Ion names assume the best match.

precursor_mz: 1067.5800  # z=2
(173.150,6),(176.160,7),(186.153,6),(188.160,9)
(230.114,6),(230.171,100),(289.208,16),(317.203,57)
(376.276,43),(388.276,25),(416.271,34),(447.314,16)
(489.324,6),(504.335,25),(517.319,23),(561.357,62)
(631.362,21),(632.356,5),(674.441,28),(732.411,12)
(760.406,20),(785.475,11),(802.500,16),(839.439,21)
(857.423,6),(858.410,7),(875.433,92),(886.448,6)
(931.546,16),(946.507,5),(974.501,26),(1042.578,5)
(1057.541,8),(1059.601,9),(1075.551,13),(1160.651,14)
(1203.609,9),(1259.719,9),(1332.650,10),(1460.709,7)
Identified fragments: {"376.28": "y1 +K(tmt)", "447.31": "y2 +A", "504.34": "y3 +G", "561.36": "y4 +G", "674.44": "y5 +L", "802.50": "y6 +Q", "931.55": "y7 +E", "1059.60": "y8 +Q", "1160.65": "y9 +T", "1259.72": "y10 +V", "317.20": "b1 +(tmt)-S", "416.27": "b2 +V", "517.32": "b3 +T", "631.36": "b4 +N", "760.41": "b5 +E", "875.43": "b6 +D", "974.50": "b7 +V", "1075.55": "b8 +T", "1203.61": "b9 +Q", "1332.65": "b10 +E", "1460.71": "b11 +Q", "785.48": "y6-NH3", "1042.58": "y8-NH3", "857.42": "b6-H2O", "858.41": "b6-NH3", "1057.54": "b8-H2O", "289.21": "a1", "388.28": "a2", "489.32": "a3", "732.41": "a5", "946.51": "a7", "230.11": "int TQ", "230.17": "whole tag"}
Best match: (tmt)-SVTNEDVTQEQLGGAK(tmt)
Confidence: secure, 99%
Alternative assignments: none
Theoretical neutral mass: 2133.1319 Da
Precursor mass error: +6.3 ppm
Bonds covered: 15 of 15
From protein: Propionyl-CoA carboxylase beta chain, mitochondrial (Pccb, Q99MN9)
Observed mass: 2133.145 Da
Order taken from the database: none

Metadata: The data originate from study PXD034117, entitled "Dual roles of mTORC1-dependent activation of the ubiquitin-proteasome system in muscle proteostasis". Material from Mus musculus was analysed. The sample: material: skeletal muscle. Peptides were produced with trypsin as the protease. Which instrument? Q Exactive HF.